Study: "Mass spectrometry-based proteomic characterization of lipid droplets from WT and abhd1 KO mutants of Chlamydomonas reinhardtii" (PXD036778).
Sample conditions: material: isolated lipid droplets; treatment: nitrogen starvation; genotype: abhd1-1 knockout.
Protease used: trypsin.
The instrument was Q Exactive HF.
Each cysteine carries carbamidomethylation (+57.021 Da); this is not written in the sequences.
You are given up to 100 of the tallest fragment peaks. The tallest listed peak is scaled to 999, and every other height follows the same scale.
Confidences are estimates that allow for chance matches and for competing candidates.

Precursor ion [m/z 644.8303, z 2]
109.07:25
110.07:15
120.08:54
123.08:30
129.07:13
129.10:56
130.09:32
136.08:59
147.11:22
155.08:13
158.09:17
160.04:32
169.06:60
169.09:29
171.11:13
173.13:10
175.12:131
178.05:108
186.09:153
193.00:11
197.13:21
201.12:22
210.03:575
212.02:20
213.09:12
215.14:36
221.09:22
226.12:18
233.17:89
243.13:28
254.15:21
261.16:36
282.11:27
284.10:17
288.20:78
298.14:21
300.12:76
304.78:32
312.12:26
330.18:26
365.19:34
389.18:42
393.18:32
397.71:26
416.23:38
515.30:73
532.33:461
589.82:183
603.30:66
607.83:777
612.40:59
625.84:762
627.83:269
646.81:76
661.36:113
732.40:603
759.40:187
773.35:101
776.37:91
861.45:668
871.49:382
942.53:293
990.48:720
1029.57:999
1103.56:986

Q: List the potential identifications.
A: GQLEEAEPLFR
Est. probability: 99%

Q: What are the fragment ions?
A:
* 1103.56 = y9
* 990.48 = y8
* 861.45 = y7
* 732.40 = y6
* 532.33 = y4
* 186.09 = b2
* 175.12 = y1
* 661.36 = y5
* 515.30 = y4-NH3
* 169.06 = b2-NH3
* 120.08 = F immonium
* 298.14 = AEP internal
* 158.09 = a2

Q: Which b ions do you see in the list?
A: b2.